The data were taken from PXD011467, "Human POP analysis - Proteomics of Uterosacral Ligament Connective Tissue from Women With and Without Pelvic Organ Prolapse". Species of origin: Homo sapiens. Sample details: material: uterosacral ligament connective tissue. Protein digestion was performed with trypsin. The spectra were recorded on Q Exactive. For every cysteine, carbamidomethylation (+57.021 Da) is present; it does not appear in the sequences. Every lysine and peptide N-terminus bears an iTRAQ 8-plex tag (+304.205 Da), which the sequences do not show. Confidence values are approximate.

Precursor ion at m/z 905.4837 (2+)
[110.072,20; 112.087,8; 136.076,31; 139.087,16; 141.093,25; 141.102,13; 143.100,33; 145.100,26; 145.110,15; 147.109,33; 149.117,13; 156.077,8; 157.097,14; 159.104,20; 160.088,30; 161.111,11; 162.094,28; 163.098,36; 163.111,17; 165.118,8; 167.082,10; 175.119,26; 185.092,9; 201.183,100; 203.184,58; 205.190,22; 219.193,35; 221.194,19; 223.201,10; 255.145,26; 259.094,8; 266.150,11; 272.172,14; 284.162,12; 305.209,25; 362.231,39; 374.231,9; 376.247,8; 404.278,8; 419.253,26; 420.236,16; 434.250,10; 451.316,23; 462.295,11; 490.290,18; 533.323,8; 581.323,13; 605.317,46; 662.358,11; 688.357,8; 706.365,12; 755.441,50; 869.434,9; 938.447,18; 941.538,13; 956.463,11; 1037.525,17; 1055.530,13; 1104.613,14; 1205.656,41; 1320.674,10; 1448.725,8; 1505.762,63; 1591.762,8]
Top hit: GGADTYSVPSVLSPR 99%
Modifications: only the fixed ones
Chemical formula: C72[13C]7H128N21[15N]O26
Explained intensity: 40%
Bonds covered: 10 of 14
Species: Homo sapiens
Observed mass: 1808.953 Da
Fragment assignments:
m/z 112.087: immonium R-NH3
m/z 136.076: immonium Y
m/z 175.119: y_1+
m/z 255.145: y_2-NH3+
m/z 266.150: int. SVP-H2O
m/z 272.172: y_2+
m/z 284.162: int. SVP
m/z 305.209: intact tag
m/z 362.231: b_1+
m/z 419.253: b_2+
m/z 462.295: a_3+
m/z 490.290: b_3+
m/z 581.323: int. PSVLSP
m/z 605.317: b_4+
m/z 688.357: b_5-H2O+
m/z 706.365: b_5+
m/z 755.441: y_7+
m/z 869.434: b_6+
m/z 938.447: b_7-H2O+
m/z 941.538: y_9+
m/z 956.463: b_7+
m/z 1037.525: b_8-H2O+
m/z 1055.530: b_8+
m/z 1104.613: y_10+
m/z 1205.656: y_11+
m/z 1320.674: y_12+
m/z 1448.725: y_14+